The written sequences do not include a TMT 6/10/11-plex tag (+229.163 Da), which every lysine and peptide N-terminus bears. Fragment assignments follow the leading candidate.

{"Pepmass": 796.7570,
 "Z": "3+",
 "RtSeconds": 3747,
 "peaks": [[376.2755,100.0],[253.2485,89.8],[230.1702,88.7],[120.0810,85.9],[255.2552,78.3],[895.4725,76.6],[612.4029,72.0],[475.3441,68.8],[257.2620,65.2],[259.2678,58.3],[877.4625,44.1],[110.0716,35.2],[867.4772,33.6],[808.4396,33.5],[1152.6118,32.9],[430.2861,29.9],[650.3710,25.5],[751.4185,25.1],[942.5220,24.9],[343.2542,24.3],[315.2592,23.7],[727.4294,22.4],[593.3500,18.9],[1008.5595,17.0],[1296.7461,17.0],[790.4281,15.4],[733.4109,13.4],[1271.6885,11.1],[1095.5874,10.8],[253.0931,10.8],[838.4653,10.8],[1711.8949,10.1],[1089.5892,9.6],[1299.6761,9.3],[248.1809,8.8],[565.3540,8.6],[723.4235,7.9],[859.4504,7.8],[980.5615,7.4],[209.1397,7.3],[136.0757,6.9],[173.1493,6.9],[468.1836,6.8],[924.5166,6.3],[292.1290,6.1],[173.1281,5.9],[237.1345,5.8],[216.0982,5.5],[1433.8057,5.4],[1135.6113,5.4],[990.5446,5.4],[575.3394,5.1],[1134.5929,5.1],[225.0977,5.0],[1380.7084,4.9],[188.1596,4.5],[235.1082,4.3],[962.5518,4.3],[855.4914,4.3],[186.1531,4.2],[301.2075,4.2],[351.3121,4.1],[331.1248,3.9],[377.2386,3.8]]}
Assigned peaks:
y1: 376.28
y2: 475.34
y3: 612.40
y4: 727.43
y5: 855.49
y6: 942.52
y7: 1089.59
y10: 1380.71
b1: 343.25
b2: 430.29
b3: 593.35
b4: 650.37
b5: 751.42
b6: 808.44
b7: 895.47
b8: 1008.56
b9: 1095.59
b10: 1152.61
b11: 1299.68
y5-NH3: 838.47
y6-H2O: 924.52
b3-H2O: 575.34
b5-H2O: 733.41
b6-H2O: 790.43
b7-H2O: 877.46
b8-H2O: 990.54
b10-H2O: 1134.59
a1: 315.26
a3: 565.35
a5: 723.42
a7: 867.48
a8: 980.56
a11: 1271.69
int HV-CO: 209.14
int SQ: 216.10
int DH-CO: 225.10
int FS: 235.11
int HV: 237.13
int DH: 253.09
int SGF: 292.13
int SQD: 331.12
int SQDH: 468.18
H immonium: 110.07
F immonium: 120.08
Y immonium: 136.08
whole tag: 230.17
Sequence: ISYGTGSISGFFSQDHVK - 99%
Mods: only the fixed ones
Elemental formula: C103[13C]8H168N24[15N]2O32
Monoisotopic mass: 2387.2527 Da
Error: -1.5 ppm
Share of listed intensity explained: 74%
Backbone bonds with an ion: 17 of 17
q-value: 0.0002
Neutral mass: 2387.249 Da

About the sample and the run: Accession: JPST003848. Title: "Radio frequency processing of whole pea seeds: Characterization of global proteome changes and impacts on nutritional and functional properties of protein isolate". In terms of species, the sample is from Lathyrus oleraceus subsp. oleraceus. Recorded for this sample: material: seed protein isolate. Digestion enzyme: trypsin. The instrument was Q Exactive.